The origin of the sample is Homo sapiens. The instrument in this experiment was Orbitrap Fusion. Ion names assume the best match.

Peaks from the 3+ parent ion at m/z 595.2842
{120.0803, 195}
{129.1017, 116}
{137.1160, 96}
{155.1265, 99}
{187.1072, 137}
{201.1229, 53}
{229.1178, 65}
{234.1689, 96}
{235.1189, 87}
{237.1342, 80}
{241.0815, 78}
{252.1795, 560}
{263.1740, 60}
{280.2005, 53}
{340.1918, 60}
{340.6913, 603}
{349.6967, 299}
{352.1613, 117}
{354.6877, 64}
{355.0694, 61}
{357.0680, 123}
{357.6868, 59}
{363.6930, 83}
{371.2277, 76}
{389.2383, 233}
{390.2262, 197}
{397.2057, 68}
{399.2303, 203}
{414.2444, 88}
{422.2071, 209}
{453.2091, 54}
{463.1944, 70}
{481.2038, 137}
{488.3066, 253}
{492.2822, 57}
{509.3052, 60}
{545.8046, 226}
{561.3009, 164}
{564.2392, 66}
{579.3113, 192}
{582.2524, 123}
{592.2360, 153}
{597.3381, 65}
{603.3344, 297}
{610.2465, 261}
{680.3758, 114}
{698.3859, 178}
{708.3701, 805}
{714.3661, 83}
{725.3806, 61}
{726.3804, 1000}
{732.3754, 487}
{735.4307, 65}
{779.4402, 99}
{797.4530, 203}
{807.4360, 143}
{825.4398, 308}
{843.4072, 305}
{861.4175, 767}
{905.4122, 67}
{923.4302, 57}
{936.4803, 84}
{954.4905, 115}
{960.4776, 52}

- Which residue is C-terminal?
  K, that is, lysine.

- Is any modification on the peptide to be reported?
  Yes. Modification(s): a heavy SILAC label on R3, phosphorylation on S5 and a heavy SILAC label on K14.

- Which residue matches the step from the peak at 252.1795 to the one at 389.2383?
  The interval measures 137.0588 and matches histidine (H), residue mass 137.0589.

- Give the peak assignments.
  m/z 155.1265: y1+
m/z 252.1795: y2+
m/z 389.2383: y3+
m/z 488.3066: y4+
m/z 603.3344: y5+
m/z 732.3754: y6+
m/z 861.4175: y7+
m/z 960.4776: y8+
m/z 397.2057: b3+
m/z 923.4302: b7+
m/z 137.1160: y1-H2O+
m/z 234.1689: y2-H2O+
m/z 371.2277: y3-H2O+
m/z 714.3661: y6-H2O+
m/z 357.6868: y6-H2O++
m/z 843.4072: y7-H2O+
m/z 422.2071: y7-H2O++
m/z 492.2822: b4-H2O+
m/z 579.3113: b5-H3PO4+
m/z 726.3804: b6-H3PO4+
m/z 363.6930: b6-H3PO4++
m/z 905.4122: b7-H2O+
m/z 453.2091: b7-H2O++
m/z 954.4905: b8-H3PO4+
m/z 582.2524: b9-H2O++
m/z 201.1229: int. VE-CO
m/z 229.1178: int. VE
m/z 235.1189: int. HP
m/z 237.1342: int. VH
m/z 280.2005: int. R(+10.01)I
m/z 352.1613: int. DVH
m/z 481.2038: int. EDVH
m/z 120.0803: imm. F

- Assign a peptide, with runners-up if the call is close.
  ETR(+10.01)IS(+79.97)FVEEDVHPK(+8.01) [fairly high]

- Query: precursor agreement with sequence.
  From the calculated m/z, 595.2842, an error of 0.0 ppm follows.